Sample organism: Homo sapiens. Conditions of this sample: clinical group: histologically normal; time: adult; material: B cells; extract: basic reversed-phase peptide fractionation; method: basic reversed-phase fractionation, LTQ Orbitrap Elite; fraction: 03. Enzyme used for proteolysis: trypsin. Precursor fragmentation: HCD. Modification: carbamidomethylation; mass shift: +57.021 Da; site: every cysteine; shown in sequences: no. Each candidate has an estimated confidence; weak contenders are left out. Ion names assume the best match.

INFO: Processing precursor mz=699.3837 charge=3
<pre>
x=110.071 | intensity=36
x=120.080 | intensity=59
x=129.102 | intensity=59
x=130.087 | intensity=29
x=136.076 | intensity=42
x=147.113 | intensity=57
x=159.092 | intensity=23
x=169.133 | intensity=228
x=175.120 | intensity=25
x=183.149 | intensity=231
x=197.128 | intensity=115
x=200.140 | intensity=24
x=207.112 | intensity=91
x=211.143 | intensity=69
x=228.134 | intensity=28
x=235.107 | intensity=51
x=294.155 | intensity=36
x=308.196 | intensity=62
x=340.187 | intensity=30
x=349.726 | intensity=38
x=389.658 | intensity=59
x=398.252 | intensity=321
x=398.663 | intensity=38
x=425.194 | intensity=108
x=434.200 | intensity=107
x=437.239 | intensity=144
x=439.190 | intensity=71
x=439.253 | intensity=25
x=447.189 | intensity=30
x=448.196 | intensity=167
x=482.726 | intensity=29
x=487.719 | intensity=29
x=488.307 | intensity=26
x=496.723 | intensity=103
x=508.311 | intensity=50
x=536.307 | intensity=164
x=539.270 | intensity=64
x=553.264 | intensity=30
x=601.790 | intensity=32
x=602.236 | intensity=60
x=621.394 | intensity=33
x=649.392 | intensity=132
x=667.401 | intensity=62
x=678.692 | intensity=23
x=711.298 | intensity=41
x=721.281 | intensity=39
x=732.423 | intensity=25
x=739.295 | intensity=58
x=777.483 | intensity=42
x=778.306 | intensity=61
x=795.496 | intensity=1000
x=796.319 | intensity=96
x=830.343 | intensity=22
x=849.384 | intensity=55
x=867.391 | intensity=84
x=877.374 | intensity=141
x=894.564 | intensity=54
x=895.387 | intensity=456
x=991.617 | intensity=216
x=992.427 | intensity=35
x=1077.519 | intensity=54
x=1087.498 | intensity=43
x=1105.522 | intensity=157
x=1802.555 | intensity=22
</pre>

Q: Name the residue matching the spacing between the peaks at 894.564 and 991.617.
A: A gap of 97.053 fits proline (P), residue mass 97.053.

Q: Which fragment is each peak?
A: y1 +K = 147.11 | y4 +EVL = 488.31 | y6++ +PL = 349.73 | y7 +P = 795.50 | y7++ = 398.25 | y8 +V = 894.56 | y9 +P = 991.62 | b5 = 602.24 | b6 +H = 739.30 | b7 +G = 796.32 | b7++ = 398.66 | b8 +V = 895.39 | b8++ = 448.20 | b9++ +P = 496.72 | b10 +I = 1105.52 | b10++ = 553.26 | b11++ +P = 601.79 | y1-H2O = 129.10 | y1-NH3 = 130.09 | y7-H2O = 777.48 | b6-H2O = 721.28 | b7-H2O = 778.31 | b7-H2O++ = 389.66 | b8-H2O = 877.37 | b8-H2O++ = 439.19 | b9-H2O++ = 487.72 | a6 = 711.30 | a8 = 867.39 | VP-CO internal = 169.13 | PI-CO internal = 183.15 | VP internal = 197.13 | PI internal = 211.14 | HGV internal = 294.16 | PIP internal = 308.20 | PLE internal = 340.19 | PPLE internal = 437.24 | PLEV internal = 439.25 | PPLEV internal = 536.31 | PPLEVL internal = 649.39 | imm H = 110.07 | imm F = 120.08

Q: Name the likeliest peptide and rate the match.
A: EGMFHHGVPIPVPPLEVLK
Confidence in the match: confident
Could also be: none

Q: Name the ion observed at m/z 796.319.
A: You are looking at b7 at m/z 796.319, which corresponds to the first 7 residues (EGMFHHG), charge 1+.

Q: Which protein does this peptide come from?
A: Peregrin (BRPF1, P55201), residues 1111 to 1129.

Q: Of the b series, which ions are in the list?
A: b5, b6, b7, b8, b9, b10 and b11.

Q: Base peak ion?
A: It is y7 at m/z 795.496: the last 7 residues (PPLEVLK), charge 1+.